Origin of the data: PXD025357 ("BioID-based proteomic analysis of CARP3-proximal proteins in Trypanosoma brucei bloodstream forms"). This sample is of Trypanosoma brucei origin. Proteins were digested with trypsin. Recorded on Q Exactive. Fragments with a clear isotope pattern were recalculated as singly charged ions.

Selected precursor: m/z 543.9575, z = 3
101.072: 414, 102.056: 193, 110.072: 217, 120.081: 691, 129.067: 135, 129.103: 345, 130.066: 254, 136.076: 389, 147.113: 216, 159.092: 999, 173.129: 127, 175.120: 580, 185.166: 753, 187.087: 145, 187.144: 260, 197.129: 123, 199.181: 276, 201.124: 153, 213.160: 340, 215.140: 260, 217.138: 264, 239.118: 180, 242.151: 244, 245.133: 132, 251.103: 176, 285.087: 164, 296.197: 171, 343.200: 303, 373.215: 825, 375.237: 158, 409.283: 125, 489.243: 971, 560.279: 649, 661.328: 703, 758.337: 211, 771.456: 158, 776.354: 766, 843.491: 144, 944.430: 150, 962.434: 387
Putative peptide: LVTLQIWDTAGQER - high, 99%
Elemental formula: C72H116N20O23
Monoisotopic mass: 1628.8522 Da
Matched intensity: 66%
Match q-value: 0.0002
Order taken from the database: L1-V2, T3-I6, G11-E13
Ions assigned: 101.072 [immonium Q] | 102.056 [immonium E] | 129.067 [internal AG] | 159.092 [immonium W] | 173.129 [internal VT-CO] | 175.120 [y1] | 185.166 [a2] | 187.144 [internal TL-CO] | 197.129 [internal TL-H2O] | 201.124 [internal VT] | 213.160 [b2] | 215.140 [internal TL] | 242.151 [internal LQ] | 296.197 [b3-H2O] | 343.200 [internal TLQ] | 409.283 [b4-H2O] | 489.243 [y4] | 560.279 [y5] | 661.328 [y6] | 758.337 [y7-H2O] | 776.354 [y7] | 944.430 [y8-H2O] | 962.434 [y8]